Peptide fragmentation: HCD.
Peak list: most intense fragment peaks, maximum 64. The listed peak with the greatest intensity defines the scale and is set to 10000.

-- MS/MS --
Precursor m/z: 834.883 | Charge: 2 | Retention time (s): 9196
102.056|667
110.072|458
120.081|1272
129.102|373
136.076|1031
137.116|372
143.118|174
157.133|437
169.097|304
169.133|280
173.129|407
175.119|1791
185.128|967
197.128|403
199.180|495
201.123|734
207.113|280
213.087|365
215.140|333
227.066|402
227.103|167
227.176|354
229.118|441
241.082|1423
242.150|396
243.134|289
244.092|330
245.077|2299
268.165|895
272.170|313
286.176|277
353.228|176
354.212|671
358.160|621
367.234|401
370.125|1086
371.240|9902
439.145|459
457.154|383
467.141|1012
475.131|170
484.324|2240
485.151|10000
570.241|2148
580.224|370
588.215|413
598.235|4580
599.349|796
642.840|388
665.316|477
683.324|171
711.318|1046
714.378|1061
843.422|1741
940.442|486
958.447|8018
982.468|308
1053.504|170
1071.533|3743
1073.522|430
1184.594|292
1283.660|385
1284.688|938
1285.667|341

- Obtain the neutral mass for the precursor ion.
  Computed: 1667.751 Da. Method: (m/z − 1.00728) × 2.

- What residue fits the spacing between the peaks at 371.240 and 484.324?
  Gap: 113.084 | Match: leucine or isoleucine (L/I) | Residue mass: 113.084

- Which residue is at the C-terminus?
  That is arginine (R).

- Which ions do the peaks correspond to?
  485.151 b4+ | 371.240 y3+ | 958.447 y8+ | 598.235 b5+ | 1071.533 y9+ | 245.077 internal-ED | 484.324 y4+ | 570.241 a5+ | 175.119 y1+ | 843.422 y7+ | 241.082 b2+ | 370.125 b3+ | 714.378 y6+ | 711.318 b6+ | 467.141 b4-H2O+ | 599.349 y5+ | 201.123 internal-DL-CO | 354.212 y3-NH3+ | 102.056 immonium E | 358.160 internal-EDL | 199.180 internal-LI-CO | 940.442 y8-H2O+ | 229.118 internal-DL | 197.128 internal-PV | 227.066 internal-ED-H2O | 457.154 a4+ | 580.224 b5-H2O+ | 213.087 a2+ | 227.176 internal-LI | 169.133 internal-PV-CO | 353.228 y3-H2O+ | 683.324 a6+ | 475.131 internal-DEDD

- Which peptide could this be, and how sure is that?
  {"(-17.03)-QEEDLIDEDDIPVR": "confident"}

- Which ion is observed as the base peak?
  m/z 485.151, ion b4+, the first 4 residues (QEED), charge 1+.

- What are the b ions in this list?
  b2, b3, b4, b5 and b6.

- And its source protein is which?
  Complement C4-A (C4A, P0C0L4), residues 762 to 775; it is shared, with other genes numbering 1.